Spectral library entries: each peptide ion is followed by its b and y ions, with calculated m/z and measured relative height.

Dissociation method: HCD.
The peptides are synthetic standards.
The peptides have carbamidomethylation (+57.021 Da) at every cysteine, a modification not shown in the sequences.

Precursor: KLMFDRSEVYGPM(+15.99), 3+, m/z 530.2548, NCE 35
```
1106.566 = 47 <b9>
1007.498 = 54 <b8>
954.435 = 39 <y8>
663.829 = 456 <b11^2+>
635.322 = 105 <b5>
635.318 = 105 <b10^2+>
553.787 = 331 <b9^2+>
520.295 = 15 <b4>
504.253 = 262 <b8^2+>
483.191 = 33 <y4>
439.731 = 14 <b7^2+>
373.227 = 23 <b3>
320.127 = 253 <y3>
263.106 = 991 <y2>
242.186 = 88 <b2>
166.053 = 1000 <y1>
```

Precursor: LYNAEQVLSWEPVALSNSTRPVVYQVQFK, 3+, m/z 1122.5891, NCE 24
```
1388.245 = 191 <y24^2+>
1333.642 = 122 <b11>
1324.216 = 245 <y23^2+>
1274.682 = 884 <y22^2+>
1218.140 = 895 <y21^2+>
1204.600 = 72 <b10>
1174.624 = 500 <y20^2+>
1081.584 = 598 <y19^2+>
1018.520 = 279 <b9>
1017.063 = 1000 <y18^2+>
931.488 = 314 <b8>
919.002 = 118 <y16^2+>
826.941 = 160 <y14^2+>
818.404 = 504 <b7>
719.336 = 230 <b6>
591.277 = 194 <b5>
462.235 = 154 <b4>
391.198 = 215 <b3>
277.155 = 123 <b2>
```

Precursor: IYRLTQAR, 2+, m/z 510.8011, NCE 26
```
846.483 = 1000 <b7>
775.446 = 173 <b6>
588.346 = 785 <y5>
475.262 = 258 <y4>
433.256 = 433 <b3>
372.727 = 143 <y6^2+>
277.155 = 156 <b2>
175.119 = 998 <y1>
```

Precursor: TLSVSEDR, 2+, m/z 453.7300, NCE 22
```
805.405 = 12 <y7>
732.341 = 1 <b7>
692.321 = 1000 <y6>
605.289 = 104 <y5>
506.221 = 186 <y4>
488.271 = 2 <b5>
419.188 = 22 <y3>
403.206 = 23 <y7^2+>
401.239 = 7 <b4>
346.664 = 21 <y6^2+>
302.171 = 62 <b3>
290.146 = 18 <y2>
253.614 = 1 <y4^2+>
215.139 = 429 <b2>
175.119 = 16 <y1>
```

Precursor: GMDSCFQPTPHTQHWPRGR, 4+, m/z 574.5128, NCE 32
```
952.958 = 9 <y15^2+>
872.943 = 116 <y14^2+>
799.408 = 104 <y13^2+>
735.379 = 1000 <y12^2+>
702.994 = 33 <y17^3+>
686.853 = 41 <y11^2+>
636.329 = 267 <y10^2+>
635.641 = 30 <y15^3+>
587.802 = 25 <y9^2+>
582.297 = 10 <y14^3+>
519.273 = 43 <y8^2+>
490.588 = 61 <y12^3+>
458.238 = 8 <y11^3+>
424.555 = 85 <y10^3+>
392.204 = 9 <y9^3+>
391.128 = 11 <b4>
336.190 = 9 <y5^2+>
304.096 = 44 <b3>
243.151 = 8 <y4^2+>
189.069 = 104 <b2>
175.119 = 27 <y1>
130.085 = 12 <y3^3+>
```

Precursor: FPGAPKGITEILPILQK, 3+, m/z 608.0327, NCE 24
```
1224.699 = 48 <b12>
1111.615 = 108 <b11>
1054.651 = 31 <y9>
998.531 = 96 <b10>
953.603 = 49 <y8>
869.488 = 25 <b9>
838.011 = 138 <y16^2+>
824.560 = 111 <y7>
789.485 = 460 <y15^2+>
774.463 = 12 <b15^2+>
768.440 = 55 <b8>
760.974 = 20 <y14^2+>
725.456 = 139 <y13^2+>
717.921 = 32 <b14^2+>
711.476 = 254 <y6>
661.379 = 20 <b13^2+>
612.853 = 333 <b12^2+>
598.392 = 1000 <y5>
556.311 = 425 <b11^2+>
527.829 = 31 <y9^2+>
501.340 = 17 <y4>
499.769 = 176 <b10^2+>
435.248 = 33 <b9^2+>
412.784 = 16 <y7^2+>
388.255 = 49 <y3>
384.724 = 14 <b8^2+>
373.187 = 79 <b4>
356.242 = 77 <y6^2+>
302.150 = 20 <b3>
299.700 = 160 <y5^2+>
275.171 = 32 <y2>
245.128 = 122 <b2>
147.113 = 45 <y1>
```

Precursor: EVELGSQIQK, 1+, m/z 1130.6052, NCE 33
```
984.500 = 91 <b9>
902.494 = 498 <y8>
856.441 = 477 <b8>
773.452 = 766 <y7>
743.357 = 632 <b7>
660.367 = 980 <y6>
615.298 = 354 <b6>
603.346 = 529 <y5>
528.266 = 376 <b5>
516.314 = 436 <y4>
471.245 = 279 <b4>
388.255 = 664 <y3>
358.161 = 1000 <b3>
275.171 = 560 <y2>
229.118 = 233 <b2>
147.113 = 52 <y1>
```

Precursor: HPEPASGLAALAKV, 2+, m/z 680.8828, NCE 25
```
1223.699 = 137 <y13>
1126.647 = 345 <y12>
1115.584 = 451 <b12>
1044.547 = 231 <b11>
997.604 = 354 <y11>
931.463 = 223 <b10>
900.551 = 12 <y10>
860.426 = 63 <b9>
829.514 = 26 <y9>
789.389 = 41 <b8>
742.482 = 28 <y8>
685.461 = 8 <y7>
676.305 = 13 <b7>
622.343 = 78 <b13^2+>
612.353 = 1000 <y13^2+>
572.377 = 36 <y6>
563.827 = 13 <y12^2+>
558.296 = 137 <b12^2+>
532.251 = 10 <b5>
522.777 = 215 <b11^2+>
501.340 = 53 <y5>
499.306 = 195 <y11^2+>
466.235 = 344 <b10^2+>
430.717 = 182 <b9^2+>
430.302 = 66 <y4>
395.198 = 32 <b8^2+>
364.162 = 178 <b3>
317.218 = 182 <y3>
246.181 = 373 <y2>
235.119 = 778 <b2>
118.086 = 9 <y1>
```

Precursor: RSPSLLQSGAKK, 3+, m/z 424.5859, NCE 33
```
997.543 = 10 <b10>
782.452 = 23 <b7>
731.441 = 89 <y7>
654.393 = 256 <b6>
618.357 = 168 <y6>
541.309 = 1000 <b5>
490.298 = 297 <y5>
428.225 = 423 <b4>
403.266 = 100 <y4>
346.245 = 33 <y3>
309.682 = 12 <y6^2+>
275.208 = 99 <y2>
245.653 = 16 <y5^2+>
244.140 = 48 <b2>
147.113 = 83 <y1>
```

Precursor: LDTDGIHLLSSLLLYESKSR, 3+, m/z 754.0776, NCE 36
```
1508.868 = 55 <y13>
1395.784 = 141 <y12>
1378.758 = 98 <b13>
1282.700 = 158 <y11>
1265.674 = 126 <b12>
1195.668 = 60 <y10>
1152.589 = 114 <b11>
1108.636 = 59 <y9>
1074.071 = 17 <y19^2+>
1065.557 = 84 <b10>
1016.557 = 23 <y18^2+>
995.552 = 249 <y8>
978.525 = 217 <b9>
882.468 = 634 <y7>
865.441 = 259 <b8>
823.467 = 56 <y14^2+>
769.384 = 1000 <y6>
752.357 = 248 <b7>
606.321 = 426 <y5>
598.338 = 18 <y10^2+>
502.214 = 25 <b5>
498.280 = 25 <y8^2+>
477.278 = 354 <y4>
441.738 = 88 <y7^2+>
390.246 = 54 <y3>
385.196 = 146 <y6^2+>
330.166 = 20 <b3>
262.151 = 60 <y2>
239.143 = 13 <y4^2+>
229.118 = 138 <b2>
175.119 = 115 <y1>
```

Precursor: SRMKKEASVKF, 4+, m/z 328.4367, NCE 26
```
509.279 = 623 <b9^2+>
503.276 = 295 <b4>
480.282 = 336 <y4>
459.745 = 488 <b8^2+>
416.229 = 386 <b7^2+>
393.250 = 368 <y3>
382.553 = 343 <b10^3+>
380.710 = 352 <b6^2+>
316.189 = 340 <b5^2+>
306.832 = 255 <b8^3+>
294.181 = 1000 <y2>
277.822 = 370 <b7^3+>
244.140 = 278 <b2>
166.086 = 536 <y1>
```

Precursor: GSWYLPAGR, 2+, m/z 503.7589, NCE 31
```
862.457 = 65 <y7>
676.378 = 722 <y6>
607.287 = 9 <b5>
513.314 = 595 <y5>
494.203 = 36 <b4>
431.732 = 4 <y7^2+>
400.230 = 1000 <y4>
331.140 = 105 <b3>
303.178 = 20 <y3>
232.140 = 13 <y2>
200.619 = 17 <y4^2+>
175.119 = 44 <y1>
145.061 = 16 <b2>
```